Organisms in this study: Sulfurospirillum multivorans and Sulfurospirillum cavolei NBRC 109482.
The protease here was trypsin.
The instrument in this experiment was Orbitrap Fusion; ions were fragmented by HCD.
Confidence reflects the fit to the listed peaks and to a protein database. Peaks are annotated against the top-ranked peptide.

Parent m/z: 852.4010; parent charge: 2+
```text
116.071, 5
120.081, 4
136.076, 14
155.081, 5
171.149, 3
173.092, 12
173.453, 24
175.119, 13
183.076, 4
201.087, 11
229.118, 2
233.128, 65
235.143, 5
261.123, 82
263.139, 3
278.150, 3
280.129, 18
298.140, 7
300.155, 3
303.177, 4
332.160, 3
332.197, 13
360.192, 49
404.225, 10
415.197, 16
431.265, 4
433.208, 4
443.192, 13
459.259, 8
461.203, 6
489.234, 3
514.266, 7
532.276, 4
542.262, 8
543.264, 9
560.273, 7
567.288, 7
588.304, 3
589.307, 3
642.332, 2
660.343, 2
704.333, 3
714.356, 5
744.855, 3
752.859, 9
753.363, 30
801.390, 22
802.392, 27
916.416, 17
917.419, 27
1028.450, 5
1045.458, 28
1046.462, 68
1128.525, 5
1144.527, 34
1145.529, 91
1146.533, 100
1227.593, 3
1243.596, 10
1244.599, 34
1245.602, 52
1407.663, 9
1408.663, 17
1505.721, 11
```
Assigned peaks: 120.081 is immonium F, 136.076 is immonium Y, 173.092 is a2+, 175.119 is y1+, 183.076 is b2-H2O+, 201.087 is b2+, 280.129 is b3-H2O+, 298.140 is b3+, 303.177 is y2+, 332.160 is APY internal, 360.192 is PYV internal, 404.225 is y3+, 433.208 is a4+, 443.192 is b4-H2O+, 459.259 is PYVV internal, 461.203 is b4+, 532.276 is a5+, 542.262 is b5-H2O+, 560.273 is b5+, 567.288 is y4+, 588.304 is PYVVE internal, 714.356 is y5+, 801.390 is y6+, 916.416 is y7+, 1045.458 is y8+, 1144.527 is y9+, 1243.596 is y10+
Proposed peptides:
- EAPYVVEDSFYTQR - 0.99
Theoretical neutral mass: 1702.7839 Da
Bond coverage: 12 of 13
Neutral mass: 1702.787 Da